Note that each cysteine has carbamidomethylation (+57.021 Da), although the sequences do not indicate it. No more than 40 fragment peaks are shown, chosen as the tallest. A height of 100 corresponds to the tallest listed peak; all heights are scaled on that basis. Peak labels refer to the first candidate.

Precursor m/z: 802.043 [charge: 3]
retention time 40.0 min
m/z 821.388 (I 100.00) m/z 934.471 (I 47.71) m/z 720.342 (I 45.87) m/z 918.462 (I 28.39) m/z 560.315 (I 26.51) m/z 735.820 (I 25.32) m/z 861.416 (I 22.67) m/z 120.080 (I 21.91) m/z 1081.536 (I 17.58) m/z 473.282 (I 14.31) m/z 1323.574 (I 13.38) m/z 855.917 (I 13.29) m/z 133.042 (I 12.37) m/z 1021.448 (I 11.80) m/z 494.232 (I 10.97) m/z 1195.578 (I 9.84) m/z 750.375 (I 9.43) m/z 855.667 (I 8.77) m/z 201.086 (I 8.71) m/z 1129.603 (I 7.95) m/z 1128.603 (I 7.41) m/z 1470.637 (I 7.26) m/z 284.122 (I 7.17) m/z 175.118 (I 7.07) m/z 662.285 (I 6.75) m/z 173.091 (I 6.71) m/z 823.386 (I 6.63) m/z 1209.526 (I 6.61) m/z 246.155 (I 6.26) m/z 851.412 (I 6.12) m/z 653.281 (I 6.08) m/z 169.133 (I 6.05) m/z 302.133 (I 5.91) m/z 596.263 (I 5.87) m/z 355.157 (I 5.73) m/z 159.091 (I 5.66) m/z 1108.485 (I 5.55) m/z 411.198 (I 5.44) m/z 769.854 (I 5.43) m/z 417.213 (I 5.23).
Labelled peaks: 175.118 -> y(1); 246.155 -> y(2); 473.282 -> y(5); 560.315 -> y(6); 720.342 -> y(7); 821.388 -> y(8); 411.198 -> y(8)(2+); 934.471 -> y(9); 1081.536 -> y(10); 1195.578 -> y(11); 494.232 -> b(5); 861.416 -> b(9); 1021.448 -> b(10); 1108.485 -> b(11); 1209.526 -> b(12); 1323.574 -> b(13); 662.285 -> b(13)(2+); 1470.637 -> b(14); 735.820 -> b(14)(2+); 596.263 -> b(12)-H2O(2+); 653.281 -> b(13)-H2O(2+); 120.080 -> immonium F; 133.042 -> immonium C(cam)
Match: ADGIHPNGVCSTNFLTCSGGIAR, probability 0.99
Calculated monoisotopic mass: 2403.1060 Da; Protein match: Chondroitin proteoglycan-2 (cpg-2, P41996); Organism: Caenorhabditis elegans; Measured neutral mass: 2403.107 Da; Order not shown by the fragments: A1-H5, P6-V9, G19-I21

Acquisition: Species sampled: Caenorhabditis elegans. Recorded for this sample: material: embryos; treatment: heat stress (26 °C); extract: GFP-Trap immunoprecipitation. The sample was digested using trypsin. Measured on Orbitrap Exploris 480 (HCD).